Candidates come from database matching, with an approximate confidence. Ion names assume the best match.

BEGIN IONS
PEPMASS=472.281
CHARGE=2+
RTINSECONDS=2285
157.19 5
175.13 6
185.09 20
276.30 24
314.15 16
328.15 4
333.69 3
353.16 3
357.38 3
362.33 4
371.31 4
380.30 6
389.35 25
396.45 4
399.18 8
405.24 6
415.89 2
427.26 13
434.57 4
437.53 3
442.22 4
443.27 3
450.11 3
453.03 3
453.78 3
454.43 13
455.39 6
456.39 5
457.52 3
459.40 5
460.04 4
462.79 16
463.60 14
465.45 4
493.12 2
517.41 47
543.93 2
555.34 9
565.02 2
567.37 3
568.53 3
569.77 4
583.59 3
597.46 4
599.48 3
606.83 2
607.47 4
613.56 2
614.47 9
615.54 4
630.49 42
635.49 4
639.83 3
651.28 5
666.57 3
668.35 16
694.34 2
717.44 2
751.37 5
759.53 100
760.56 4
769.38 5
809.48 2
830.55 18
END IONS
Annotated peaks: 175.13 is y1 +R; 276.30 is y2 +T; 389.35 is y3 +L; 517.41 is y4 +Q; 630.49 is y5 +I; 759.53 is y6 +E; 830.55 is y7 +A; 185.09 is b2 +IA; 314.15 is b3 +E; 427.26 is b4 +I; 555.34 is b5 +Q; 668.35 is b6 +L; 769.38 is b7 +T; 751.37 is b7-H2O; 760.56 is y6 iso1
Rank 1: IAEIQLTR - 99%
PTMs: none; Elemental formula: C41H74N12O13; Calculated mass: 942.5498 Da; Intensity explained: 62%; Backbone bonds with an ion: 7 of 7; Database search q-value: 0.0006; Measured neutral mass: 942.547 Da; Stretches of unproven order: none

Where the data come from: Source species: Magallana gigas. The enzyme used for digestion was trypsin. The experiment used CID for fragmentation. The fragment scans are low resolution (about ±0.5 m/z).